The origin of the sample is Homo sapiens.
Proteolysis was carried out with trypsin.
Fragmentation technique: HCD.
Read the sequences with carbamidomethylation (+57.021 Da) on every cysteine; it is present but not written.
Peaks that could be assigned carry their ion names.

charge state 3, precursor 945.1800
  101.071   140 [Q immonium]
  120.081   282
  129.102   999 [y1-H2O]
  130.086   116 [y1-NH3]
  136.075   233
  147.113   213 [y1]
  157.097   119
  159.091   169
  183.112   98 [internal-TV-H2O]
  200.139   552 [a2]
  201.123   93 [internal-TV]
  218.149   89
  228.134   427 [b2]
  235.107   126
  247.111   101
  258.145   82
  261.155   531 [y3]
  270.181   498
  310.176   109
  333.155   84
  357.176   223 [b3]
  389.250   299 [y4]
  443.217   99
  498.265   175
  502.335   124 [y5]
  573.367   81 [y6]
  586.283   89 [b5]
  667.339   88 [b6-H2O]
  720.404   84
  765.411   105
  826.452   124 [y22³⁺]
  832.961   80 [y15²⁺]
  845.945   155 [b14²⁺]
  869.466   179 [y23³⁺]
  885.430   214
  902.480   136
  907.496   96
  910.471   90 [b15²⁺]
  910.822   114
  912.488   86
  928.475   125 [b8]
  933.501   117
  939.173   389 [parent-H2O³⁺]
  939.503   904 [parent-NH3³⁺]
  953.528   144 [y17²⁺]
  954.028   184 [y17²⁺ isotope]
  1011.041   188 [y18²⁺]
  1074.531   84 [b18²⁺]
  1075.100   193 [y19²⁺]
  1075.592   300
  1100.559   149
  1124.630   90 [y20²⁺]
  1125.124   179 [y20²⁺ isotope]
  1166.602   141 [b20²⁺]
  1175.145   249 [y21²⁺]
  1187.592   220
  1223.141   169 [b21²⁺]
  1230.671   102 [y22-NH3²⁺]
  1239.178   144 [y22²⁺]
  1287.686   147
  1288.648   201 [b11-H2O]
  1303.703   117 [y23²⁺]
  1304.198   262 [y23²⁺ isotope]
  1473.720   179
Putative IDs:
1. NLEQTVKDLQHRLDEAEQLALKGGK [99%]
Chemical formula: C121H205N37O41
Intensity explained: 68%
Bond coverage: 16 of 24
Order taken from the database: N1-L2, L9-Q10, H11-D14, A16-Q18